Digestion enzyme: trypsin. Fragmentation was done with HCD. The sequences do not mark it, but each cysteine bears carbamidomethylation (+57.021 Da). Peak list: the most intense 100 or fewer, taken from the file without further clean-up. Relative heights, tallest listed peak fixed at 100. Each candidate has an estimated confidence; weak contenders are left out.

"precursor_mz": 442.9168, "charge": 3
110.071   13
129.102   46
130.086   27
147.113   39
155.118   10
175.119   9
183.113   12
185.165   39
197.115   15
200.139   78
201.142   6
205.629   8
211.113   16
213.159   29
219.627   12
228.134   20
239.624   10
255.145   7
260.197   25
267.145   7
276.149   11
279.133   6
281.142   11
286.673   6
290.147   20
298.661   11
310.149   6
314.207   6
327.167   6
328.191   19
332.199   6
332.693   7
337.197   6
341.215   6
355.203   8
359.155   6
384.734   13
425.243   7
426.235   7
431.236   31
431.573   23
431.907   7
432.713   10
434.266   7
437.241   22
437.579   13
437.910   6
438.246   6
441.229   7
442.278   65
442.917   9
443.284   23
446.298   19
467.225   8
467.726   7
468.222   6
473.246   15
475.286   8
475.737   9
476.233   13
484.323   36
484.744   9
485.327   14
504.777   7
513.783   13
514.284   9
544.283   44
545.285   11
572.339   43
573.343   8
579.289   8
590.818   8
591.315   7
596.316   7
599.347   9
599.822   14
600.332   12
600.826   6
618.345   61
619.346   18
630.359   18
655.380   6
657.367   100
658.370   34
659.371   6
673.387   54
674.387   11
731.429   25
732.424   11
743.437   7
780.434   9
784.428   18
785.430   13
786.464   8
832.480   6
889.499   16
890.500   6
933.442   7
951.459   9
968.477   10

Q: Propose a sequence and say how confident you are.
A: KATHGTLGN[Deamidated]SVLK
ID confidence: secure
Other candidates: n/a

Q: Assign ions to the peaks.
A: 147.113 (y1), 260.197 (y2), 446.298 (y4), 618.345 (y6), 731.429 (y7), 832.480 (y8), 889.499 (y9), 513.783 (y10++), 599.822 (y12++), 200.139 (b2), 219.627 (b4++), 596.316 (b6), 298.661 (b6++), 355.203 (b7++), 441.229 (b9++), 968.477 (b10), 484.744 (b10++), 590.818 (b12++), 129.102 (y1-H2O), 130.086 (y1-NH3), 600.332 (y6-H2O), 504.777 (y10-H2O++), 183.113 (b2-NH3), 211.113 (b4-NH3++), 239.624 (b5-NH3++), 579.289 (b6-NH3), 290.147 (b6-NH3++), 432.713 (b9-NH3++), 951.459 (b10-NH3), 475.737 (b10-H2O++), 476.233 (b10-NH3++), 437.241 (p-NH3+++), 442.917 (p+++), 185.165 (int(VL-CO)), 213.159 (int(VL)), 310.149 (int(ATH)), 359.155 (int(GN[Deamidated]SV)), 110.071 (H immonium), 201.142 (b2 isotope), 437.579 (p-NH3+++ isotope), 437.910 (p-NH3+++ 2nd isotope), 438.246 (p-NH3+++ 3rd isotope), 514.284 (y10++ isotope), 591.315 (b12++ isotope), 619.346 (y6 isotope), 890.500 (y9 isotope)

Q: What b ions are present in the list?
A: b2, b4, b6, b7, b9, b10 and b12.

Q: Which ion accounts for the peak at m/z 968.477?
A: Identity of m/z 968.477: b10 - the first 10 residues (KATHGTLGNS), charge 1+.